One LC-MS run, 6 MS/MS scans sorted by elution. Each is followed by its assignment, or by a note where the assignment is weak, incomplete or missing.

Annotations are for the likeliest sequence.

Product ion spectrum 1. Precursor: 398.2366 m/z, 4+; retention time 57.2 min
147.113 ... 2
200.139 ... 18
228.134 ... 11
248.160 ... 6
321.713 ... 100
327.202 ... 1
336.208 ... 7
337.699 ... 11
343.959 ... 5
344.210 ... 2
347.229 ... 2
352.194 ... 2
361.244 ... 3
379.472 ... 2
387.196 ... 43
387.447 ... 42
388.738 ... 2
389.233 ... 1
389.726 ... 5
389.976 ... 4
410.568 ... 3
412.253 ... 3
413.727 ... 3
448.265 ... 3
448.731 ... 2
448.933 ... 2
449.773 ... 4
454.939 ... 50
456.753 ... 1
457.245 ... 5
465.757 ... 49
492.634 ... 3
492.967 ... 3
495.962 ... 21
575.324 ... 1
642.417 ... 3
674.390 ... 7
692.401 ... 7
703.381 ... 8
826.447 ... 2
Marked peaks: -
Best hit: unknown

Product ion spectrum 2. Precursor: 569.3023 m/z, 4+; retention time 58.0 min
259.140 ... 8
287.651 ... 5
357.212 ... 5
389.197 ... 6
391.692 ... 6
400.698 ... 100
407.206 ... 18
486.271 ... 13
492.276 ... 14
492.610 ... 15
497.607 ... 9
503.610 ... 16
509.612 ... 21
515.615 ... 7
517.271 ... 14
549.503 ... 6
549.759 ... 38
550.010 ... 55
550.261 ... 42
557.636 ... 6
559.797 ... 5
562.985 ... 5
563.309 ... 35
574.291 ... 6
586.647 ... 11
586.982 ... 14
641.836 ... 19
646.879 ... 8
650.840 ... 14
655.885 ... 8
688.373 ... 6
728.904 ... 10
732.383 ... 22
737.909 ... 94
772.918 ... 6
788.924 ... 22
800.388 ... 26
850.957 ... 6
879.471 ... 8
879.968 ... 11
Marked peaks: y5 at 517.271, y5++ at 259.140, y6 +G at 574.291, y6++ at 287.651, y8 +PE at 800.388, y8++ at 400.698, b13++ at 688.373, b14++ +V at 737.909, b14+++ at 492.276, b16++ +PE at 850.957, b17++ +G at 879.471, b17+++ at 586.647, y8-H2O++ at 391.692, b14-H2O++ at 728.904, b14+++ isotope at 492.610, b17+++ isotope at 586.982, b17++ isotope at 879.968
Best hit: ELPGGRPRQPVSTVPEGPASSR (possible, 60%)

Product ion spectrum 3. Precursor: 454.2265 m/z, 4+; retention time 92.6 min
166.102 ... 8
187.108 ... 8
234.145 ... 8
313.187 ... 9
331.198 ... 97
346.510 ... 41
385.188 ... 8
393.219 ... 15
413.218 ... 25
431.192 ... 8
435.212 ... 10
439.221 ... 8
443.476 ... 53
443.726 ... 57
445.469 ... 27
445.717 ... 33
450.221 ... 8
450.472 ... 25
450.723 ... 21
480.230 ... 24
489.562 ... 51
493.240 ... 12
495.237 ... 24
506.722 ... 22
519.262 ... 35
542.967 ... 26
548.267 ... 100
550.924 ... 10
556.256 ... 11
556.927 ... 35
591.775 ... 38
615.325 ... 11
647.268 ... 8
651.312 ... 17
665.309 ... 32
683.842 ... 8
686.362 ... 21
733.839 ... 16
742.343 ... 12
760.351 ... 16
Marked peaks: y2 +SK at 234.145, y3 +P at 331.198, y3++ at 166.102, y5 +FH at 615.325, y6 +A at 686.362, y7++ +V at 393.219, y9++ +HD at 519.262, y9+++ at 346.510, y11+++ +SI at 413.218, y12++ +E at 683.842, y14+++ +FE at 548.267, b12+++ at 495.237, y3-H2O at 313.187, b3-NH3 at 431.192, b5-NH3 at 647.268, b6-NH3 at 760.351, b8-NH3++ at 506.722, b9-NH3++ at 556.256, b10-NH3++ at 591.775, b11-NH3++ at 665.309, b12-NH3++ at 733.839
Best hit: (+43.01)-KFEESIHDVAFHPSK (likely, 70%) or K(+43.01)FEESIHDVAFHPSK (unlikely, 15%)
Taxon: Mus musculus

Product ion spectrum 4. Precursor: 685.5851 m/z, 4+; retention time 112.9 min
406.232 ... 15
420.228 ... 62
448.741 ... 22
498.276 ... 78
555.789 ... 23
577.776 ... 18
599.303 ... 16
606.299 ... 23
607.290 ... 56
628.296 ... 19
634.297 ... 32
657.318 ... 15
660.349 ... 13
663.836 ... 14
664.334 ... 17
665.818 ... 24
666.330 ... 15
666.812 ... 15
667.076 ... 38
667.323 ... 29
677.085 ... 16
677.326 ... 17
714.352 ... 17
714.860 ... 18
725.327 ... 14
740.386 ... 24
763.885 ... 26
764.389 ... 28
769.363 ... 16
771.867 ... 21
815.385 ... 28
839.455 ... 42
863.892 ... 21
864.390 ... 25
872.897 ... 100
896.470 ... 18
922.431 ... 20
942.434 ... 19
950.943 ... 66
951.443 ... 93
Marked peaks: y11++ at 607.290, y12++ +I at 663.836, y13++ +T at 714.352, y14++ +D at 771.867, y15++ +S at 815.385, y16++ +D at 872.897, y17++ +V at 922.431, y18++ +G at 950.943, y18+++ at 634.297, y19+++ +V at 667.323, b7 at 740.386, b8 +V at 839.455, b8++ at 420.228, b9 +G at 896.470, b9++ at 448.741, b10++ +V at 498.276, b11++ +D at 555.789, b12++ +S at 599.303, b15++ +DTI at 763.885, y16-H2O++ at 863.892, y16-NH3++ at 864.390, y18-NH3++ at 942.434, y12++ isotope at 664.334, y13++ isotope at 714.860, b15++ isotope at 764.389, y18++ isotope at 951.443
Best hit: VRLPC(+57.02)GGVGVDSDTIWNEVHSSGAAR (probable, 90%)
Modifications: carbamidomethylation on C5
Precursor mass error: -3.0 ppm
Taxon: Mus musculus

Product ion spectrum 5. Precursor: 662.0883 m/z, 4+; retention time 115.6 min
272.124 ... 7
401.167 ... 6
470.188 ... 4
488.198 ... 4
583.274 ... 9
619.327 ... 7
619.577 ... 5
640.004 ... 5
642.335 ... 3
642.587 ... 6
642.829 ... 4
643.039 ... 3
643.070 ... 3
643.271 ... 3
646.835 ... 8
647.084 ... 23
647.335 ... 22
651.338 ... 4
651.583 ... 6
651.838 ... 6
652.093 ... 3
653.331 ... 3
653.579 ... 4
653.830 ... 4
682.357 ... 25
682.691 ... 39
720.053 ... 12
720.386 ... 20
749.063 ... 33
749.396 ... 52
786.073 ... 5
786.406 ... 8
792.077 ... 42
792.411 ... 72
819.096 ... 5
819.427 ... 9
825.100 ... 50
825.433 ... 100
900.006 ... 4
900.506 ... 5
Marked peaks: y18+++ at 682.357, y19+++ +I at 720.053, y20+++ +S at 749.063, y21+++ +E at 792.077, y22+++ +V at 825.100, b2 +(+43.01)-EV at 272.124, b3 +E at 401.167, b4 +S at 488.198, b4-H2O at 470.188, b5-H2O at 583.274, y18+++ isotope at 682.691, y19+++ isotope at 720.386, y20+++ isotope at 749.396, y21+++ isotope at 792.411, y22+++ isotope at 825.433
Best hit: (+43.01)-EVESIGAHLNAYSTREHTAYLIK (unlikely, 35%)

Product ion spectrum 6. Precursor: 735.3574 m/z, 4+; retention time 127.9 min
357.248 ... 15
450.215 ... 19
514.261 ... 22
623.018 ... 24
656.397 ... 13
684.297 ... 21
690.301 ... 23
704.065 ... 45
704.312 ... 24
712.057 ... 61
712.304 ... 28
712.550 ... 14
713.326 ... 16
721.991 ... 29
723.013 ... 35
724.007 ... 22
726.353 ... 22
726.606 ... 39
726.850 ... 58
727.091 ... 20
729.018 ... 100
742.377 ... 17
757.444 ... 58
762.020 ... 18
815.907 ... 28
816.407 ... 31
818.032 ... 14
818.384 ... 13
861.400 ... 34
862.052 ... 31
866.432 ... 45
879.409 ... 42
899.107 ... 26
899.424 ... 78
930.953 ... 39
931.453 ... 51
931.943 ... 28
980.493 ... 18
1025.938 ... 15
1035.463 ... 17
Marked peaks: y7 at 899.424, y7++ at 450.215, y8++ +K at 514.261, y12++ at 742.377, y13++ +F at 815.907, y14++ +T at 866.432, y15++ +E at 930.953, y16++ +V at 980.493, y13++ isotope at 816.407, y15++ isotope at 931.453
Best hit: SHYSMKENVETFEEVVKPMMEHVR with an M+2 precursor (probable, 85%)
Modifications: none
Taxon: Mus musculus

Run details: The sample is from Mus musculus. Cross-linking mass spectrometry with the MS-cleavable cross-linker DSSO was used to map protein-protein interactions and complex architecture in synaptosome and microsome fractions from mouse hippocampus and cerebellum. Each preparation was fractionated by strong cation exchange and the later, higher-charged fractions were analysed by LC-MS. Sample details: run type: fraction series; strain: C57BL/6; material: hippocampus; extract: synaptosome fraction; treatment: DSSO cross-linking; fraction: SCX fraction 18. The protease here was trypsin. Acquisition details: instrument LTQ Orbitrap Elite, fragmentation CID.